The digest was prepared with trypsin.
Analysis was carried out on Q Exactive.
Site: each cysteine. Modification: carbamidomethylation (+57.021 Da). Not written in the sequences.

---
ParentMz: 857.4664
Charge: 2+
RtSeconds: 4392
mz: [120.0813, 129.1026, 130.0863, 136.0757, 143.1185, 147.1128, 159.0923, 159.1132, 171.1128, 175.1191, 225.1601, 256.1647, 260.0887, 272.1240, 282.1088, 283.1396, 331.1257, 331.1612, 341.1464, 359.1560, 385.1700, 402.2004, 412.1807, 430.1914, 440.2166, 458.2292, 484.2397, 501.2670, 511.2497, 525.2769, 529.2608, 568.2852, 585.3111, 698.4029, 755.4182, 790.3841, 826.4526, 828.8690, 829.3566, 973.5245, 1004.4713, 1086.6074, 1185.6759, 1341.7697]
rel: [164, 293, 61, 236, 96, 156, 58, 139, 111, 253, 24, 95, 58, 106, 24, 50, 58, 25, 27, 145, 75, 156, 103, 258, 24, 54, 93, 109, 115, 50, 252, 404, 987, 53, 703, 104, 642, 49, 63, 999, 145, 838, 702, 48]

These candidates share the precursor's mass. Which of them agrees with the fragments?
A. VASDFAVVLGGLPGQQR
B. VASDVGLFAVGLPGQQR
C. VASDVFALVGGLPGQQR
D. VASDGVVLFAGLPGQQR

D fits best. Per candidate, the matched b and y ions number 6 for A, 8 for B, 6 for C and 12 for D.

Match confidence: secure, 99%
Fragment ions:
ion	m/z
immonium F	120.0813
a2	143.1185
b2	171.1128
y1	175.1191
int(GVV)	256.1647
int(SDG)	260.0887
int(DGV)	272.1240
int(PGQ)	283.1396
int(ASDG)	331.1257
int(SDGV)	359.1560
a5	402.2004
b5-H2O	412.1807
b5	430.1914
a6	501.2670
b6-H2O	511.2497
b6	529.2608
y5-NH3	568.2852
y5	585.3111
y6	698.4029
y7	755.4182
y8	826.4526
y9	973.5245
y10	1086.6074
y11	1185.6759
y13	1341.7697